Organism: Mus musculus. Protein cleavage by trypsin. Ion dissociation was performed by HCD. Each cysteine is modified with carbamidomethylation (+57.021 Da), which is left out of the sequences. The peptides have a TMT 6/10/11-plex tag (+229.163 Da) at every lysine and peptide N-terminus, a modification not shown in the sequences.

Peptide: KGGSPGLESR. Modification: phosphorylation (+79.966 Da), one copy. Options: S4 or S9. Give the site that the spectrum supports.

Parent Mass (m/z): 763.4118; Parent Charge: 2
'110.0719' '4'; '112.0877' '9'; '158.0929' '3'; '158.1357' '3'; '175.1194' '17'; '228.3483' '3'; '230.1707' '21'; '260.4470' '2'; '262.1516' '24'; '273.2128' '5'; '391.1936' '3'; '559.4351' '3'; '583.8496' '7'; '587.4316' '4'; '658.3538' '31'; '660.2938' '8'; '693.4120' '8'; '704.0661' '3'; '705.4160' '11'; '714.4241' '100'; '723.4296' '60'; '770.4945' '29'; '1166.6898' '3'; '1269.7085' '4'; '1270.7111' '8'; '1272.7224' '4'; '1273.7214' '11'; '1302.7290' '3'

site: S4 | peptide: KGGS[+79.9663]PGLESR. y2 at 262.1516, y3 at 391.1936 and y6 at 658.3538 will fit S4 but will not fit S9.

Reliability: almost certain
Peaks accounted for: {"112.09": "imm R-NH3", "158.09": "y1-NH3", "175.12": "y1", "230.17": "tag ion", "262.15": "y2", "391.19": "y3", "559.44": "a1", "583.85": "b8-H3PO4^2", "587.43": "b1", "658.35": "y6", "714.42": "p-H3PO4^2", "770.49": "b4-H3PO4", "1166.69": "b8-H3PO4"}